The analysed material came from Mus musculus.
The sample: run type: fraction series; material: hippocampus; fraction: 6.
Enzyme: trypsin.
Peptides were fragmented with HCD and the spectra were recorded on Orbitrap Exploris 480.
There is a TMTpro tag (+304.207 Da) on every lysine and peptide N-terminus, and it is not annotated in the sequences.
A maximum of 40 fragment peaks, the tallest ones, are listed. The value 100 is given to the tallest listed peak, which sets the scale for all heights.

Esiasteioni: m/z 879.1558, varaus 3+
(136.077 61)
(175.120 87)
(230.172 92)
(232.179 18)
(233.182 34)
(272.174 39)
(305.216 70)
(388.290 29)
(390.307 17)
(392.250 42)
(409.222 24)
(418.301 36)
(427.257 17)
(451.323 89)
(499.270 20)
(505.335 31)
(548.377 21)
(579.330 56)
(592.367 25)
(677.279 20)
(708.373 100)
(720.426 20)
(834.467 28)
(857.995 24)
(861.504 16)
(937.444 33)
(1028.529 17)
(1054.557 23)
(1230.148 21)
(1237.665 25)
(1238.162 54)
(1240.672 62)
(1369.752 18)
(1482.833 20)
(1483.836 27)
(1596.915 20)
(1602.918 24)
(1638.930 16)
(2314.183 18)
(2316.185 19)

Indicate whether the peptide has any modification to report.
No, there is none to report.

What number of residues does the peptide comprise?
The peptide has 18 residues.

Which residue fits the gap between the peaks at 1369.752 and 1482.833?
A gap of 113.081 fits leucine or isoleucine (L/I), residue mass 113.084.

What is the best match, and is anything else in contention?
SLSQNYGVLKNDEGIAYR
Confidence: 99%
Also possible: nothing close

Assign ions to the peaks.
136.077 -> immonium Y, 175.120 -> y1, 305.216 -> tag ion, 392.250 -> b1, 409.222 -> y3, 505.335 -> b2, 579.330 -> y5, 592.367 -> b3, 708.373 -> y6, 720.426 -> b4, 834.467 -> b5, 937.444 -> y8, 1054.557 -> b7, 1369.752 -> y9, 1482.833 -> y10, 1483.836 -> y10 M+1, 1638.930 -> y12

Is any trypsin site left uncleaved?
Missed cleavage count: 1; located after K10.

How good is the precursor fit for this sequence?
With a calculated m/z of 879.1494, the error comes to +7.3 ppm.

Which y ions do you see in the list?
y1, y3, y5, y6, y8, y9, y10 and y12.